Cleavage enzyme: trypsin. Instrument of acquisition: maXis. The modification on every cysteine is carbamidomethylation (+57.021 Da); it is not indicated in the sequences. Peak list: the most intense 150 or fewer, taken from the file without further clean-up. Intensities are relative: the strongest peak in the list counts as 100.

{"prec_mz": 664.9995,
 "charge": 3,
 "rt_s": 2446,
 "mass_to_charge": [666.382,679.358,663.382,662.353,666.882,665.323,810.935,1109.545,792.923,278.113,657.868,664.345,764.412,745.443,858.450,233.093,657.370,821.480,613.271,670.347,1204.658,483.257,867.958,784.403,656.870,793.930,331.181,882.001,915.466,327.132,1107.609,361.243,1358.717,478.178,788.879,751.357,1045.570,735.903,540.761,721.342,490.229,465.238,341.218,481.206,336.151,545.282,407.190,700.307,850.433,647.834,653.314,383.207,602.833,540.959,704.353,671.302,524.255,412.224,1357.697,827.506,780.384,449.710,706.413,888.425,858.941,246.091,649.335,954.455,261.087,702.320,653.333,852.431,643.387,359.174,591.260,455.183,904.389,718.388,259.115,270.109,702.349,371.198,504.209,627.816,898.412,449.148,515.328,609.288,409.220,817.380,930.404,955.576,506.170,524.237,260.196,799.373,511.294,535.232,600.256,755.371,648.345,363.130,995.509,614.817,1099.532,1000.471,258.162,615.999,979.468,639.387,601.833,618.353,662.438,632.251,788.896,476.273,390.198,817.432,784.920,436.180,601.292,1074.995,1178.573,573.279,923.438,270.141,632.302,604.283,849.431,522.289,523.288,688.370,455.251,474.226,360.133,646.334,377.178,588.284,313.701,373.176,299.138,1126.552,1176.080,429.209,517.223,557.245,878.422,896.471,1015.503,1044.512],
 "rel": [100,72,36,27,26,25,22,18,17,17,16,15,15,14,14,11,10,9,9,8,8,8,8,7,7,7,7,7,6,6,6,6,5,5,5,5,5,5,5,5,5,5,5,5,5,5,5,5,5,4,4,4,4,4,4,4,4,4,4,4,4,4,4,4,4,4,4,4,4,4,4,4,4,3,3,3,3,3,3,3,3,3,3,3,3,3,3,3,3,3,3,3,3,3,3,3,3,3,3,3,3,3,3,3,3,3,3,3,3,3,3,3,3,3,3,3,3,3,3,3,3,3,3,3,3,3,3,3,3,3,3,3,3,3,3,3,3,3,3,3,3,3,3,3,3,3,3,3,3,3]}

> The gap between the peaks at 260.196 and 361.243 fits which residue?
The gap comes to 101.047. The residue that fits is threonine (T), residue mass 101.048.

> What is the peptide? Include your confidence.
YNMGGIPTNYHGEVVTIK
How sure: secure

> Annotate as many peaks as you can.
260.196 y2; 361.243 y3; 745.443 y7; 1045.570 y9; 523.288 y9 2+; 1357.697 y12; 679.358 y12 2+; 735.903 y13 2+; 764.412 y14 2+; 792.923 y15 2+; 858.450 y16 2+; 915.466 y17 2+; 278.113 b2; 670.347 y12-H2O 2+; 784.403 y15-NH3 2+; 849.431 y16-H2O 2+; 261.087 b2-NH3; 449.148 b4-NH3; 506.170 b5-NH3; 930.404 b9-H2O; 246.091 int(MGG); 359.174 int(MGGI); 360.133 int(NMGG); 613.271 int(PTNYH)